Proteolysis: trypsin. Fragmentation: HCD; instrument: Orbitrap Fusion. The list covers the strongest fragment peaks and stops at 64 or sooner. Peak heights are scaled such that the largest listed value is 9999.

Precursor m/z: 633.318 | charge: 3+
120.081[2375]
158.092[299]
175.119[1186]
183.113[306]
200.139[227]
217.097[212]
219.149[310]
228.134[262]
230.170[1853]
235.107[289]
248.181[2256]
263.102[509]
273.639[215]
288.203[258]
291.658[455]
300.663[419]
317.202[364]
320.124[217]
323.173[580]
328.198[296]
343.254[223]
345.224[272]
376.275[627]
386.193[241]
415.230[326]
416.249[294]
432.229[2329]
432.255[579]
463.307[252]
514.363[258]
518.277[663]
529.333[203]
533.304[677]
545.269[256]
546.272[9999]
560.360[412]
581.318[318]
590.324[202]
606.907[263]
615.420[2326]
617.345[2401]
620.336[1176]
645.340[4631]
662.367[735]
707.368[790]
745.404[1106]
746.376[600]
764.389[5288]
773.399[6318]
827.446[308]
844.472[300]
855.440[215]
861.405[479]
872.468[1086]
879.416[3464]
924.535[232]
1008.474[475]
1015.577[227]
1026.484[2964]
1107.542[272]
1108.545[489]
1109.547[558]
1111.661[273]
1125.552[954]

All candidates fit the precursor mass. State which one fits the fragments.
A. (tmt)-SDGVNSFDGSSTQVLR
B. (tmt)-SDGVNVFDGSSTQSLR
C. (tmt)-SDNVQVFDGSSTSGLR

C - (tmt)-SDNVQVFDGSSTSGLR. Compare the matched b and y ions: 5 for A, 4 for B and 17 for C.

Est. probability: 99%
Fragment annotation:
120.08 immonium F
158.09 y1-NH3
175.12 y1
200.14 int VQ-CO
228.13 int VQ
230.17 cleaved tag
235.11 int FD-CO
263.10 int FD
288.20 y2
317.20 b1
320.12 int FDG
328.20 y3-NH3
345.22 y3
415.23 y4-NH3
432.23 b2
432.26 y4
518.28 a3
533.30 y5
546.27 b3
617.35 a4
620.34 y6
645.34 b4
707.37 y7
745.40 a5
746.38 y8-H2O
764.39 y8
773.40 b5
844.47 a6
855.44 b6-NH3
861.41 y9-H2O
872.47 b6
879.42 y9
1008.47 y10-H2O
1026.48 y10
1107.54 y11-H2O
1125.55 y11